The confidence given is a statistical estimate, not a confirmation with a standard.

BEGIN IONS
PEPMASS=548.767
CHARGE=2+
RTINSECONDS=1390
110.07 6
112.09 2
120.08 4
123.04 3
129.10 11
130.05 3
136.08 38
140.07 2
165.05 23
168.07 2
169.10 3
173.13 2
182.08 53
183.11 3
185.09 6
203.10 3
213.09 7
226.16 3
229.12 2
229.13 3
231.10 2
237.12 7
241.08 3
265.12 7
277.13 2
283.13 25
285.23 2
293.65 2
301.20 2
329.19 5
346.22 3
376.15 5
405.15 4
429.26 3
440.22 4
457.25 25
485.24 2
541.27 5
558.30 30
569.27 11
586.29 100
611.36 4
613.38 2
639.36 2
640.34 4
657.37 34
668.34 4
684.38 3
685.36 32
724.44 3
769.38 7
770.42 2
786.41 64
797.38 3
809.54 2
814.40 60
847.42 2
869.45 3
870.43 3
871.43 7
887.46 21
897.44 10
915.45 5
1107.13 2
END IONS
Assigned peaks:
mz,ion
182.08,y1 +Y
283.13,y2 +T
329.19,b3 +RTA
457.25,b4 +Q
229.13,b4^2
586.29,b5 +E
293.65,b5^2
685.36,b6 +V
814.40,b7 +E
915.45,b8 +T
265.12,y2-H2O
440.22,b4-NH3
569.27,b5-NH3
668.34,b6-NH3
797.38,b7-NH3
897.44,b8-H2O
301.20,a3
429.26,a4
558.30,a5
657.37,a6
786.41,a7
887.46,a8
203.10,int ET-CO
213.09,int ET-H2O
229.12,int EV
231.10,int ET
112.09,imm R-NH3
136.08,imm Y
Matches:
* RTAQEVETY (near certain)
PTMs: none; Chemical formula: C46H73N13O18; Cleavages seen: 6 of 8; From protein: Probable ATP-dependent RNA helicase DDX5 (DDX5, P17844); Observed mass: 1095.519 Da; Stretches of unproven order: R1-A3

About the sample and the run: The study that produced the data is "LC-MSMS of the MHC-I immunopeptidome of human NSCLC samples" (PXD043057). Sampled organism(s): Homo sapiens. Conditions of this sample: material: lung tumor tissue; clinical group: non-small cell lung carcinoma; extract: MHC class I immunoprecipitation (W6/32), eluted peptides. These are peptides measured without any protease digest. What were the spectra measured on? orbitrap.